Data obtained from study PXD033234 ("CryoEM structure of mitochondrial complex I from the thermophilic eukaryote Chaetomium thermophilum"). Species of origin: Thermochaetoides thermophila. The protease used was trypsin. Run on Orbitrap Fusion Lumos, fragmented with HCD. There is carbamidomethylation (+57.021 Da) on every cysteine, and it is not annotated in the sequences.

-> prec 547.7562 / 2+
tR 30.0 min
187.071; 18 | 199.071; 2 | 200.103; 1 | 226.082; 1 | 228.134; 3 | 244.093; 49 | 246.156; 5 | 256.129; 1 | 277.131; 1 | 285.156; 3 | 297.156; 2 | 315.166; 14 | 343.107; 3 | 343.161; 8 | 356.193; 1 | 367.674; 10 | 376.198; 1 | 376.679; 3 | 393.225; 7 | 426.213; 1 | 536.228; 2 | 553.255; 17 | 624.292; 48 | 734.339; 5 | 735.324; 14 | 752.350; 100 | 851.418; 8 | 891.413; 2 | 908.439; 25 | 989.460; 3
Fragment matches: 187.071 = b2, 200.103 = QA internal, 226.082 = b3-H2O, 228.134 = VQ internal, 244.093 = b3, 246.156 = y2, 285.156 = GVQ internal, 315.166 = a4, 343.161 = b4, 356.193 = AGVQ internal, 376.198 = y3-NH3, 376.679 = y6^2, 393.225 = y3, 426.213 = y7^2, 536.228 = y4-NH3, 553.255 = y4, 624.292 = y5, 735.324 = y6-NH3, 752.350 = y6, 851.418 = y7, 891.413 = y8-NH3, 908.439 = y8
Leading candidate: DAGVQACFAR - 99%
Modifications: only the fixed ones
Calculated monoisotopic mass: 1093.4975 Da
Mass error: +0.3 ppm
Bonds covered: 7 of 9
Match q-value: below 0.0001
Organism: Chaetomium thermophilum
Precursor neutral mass: 1093.498 Da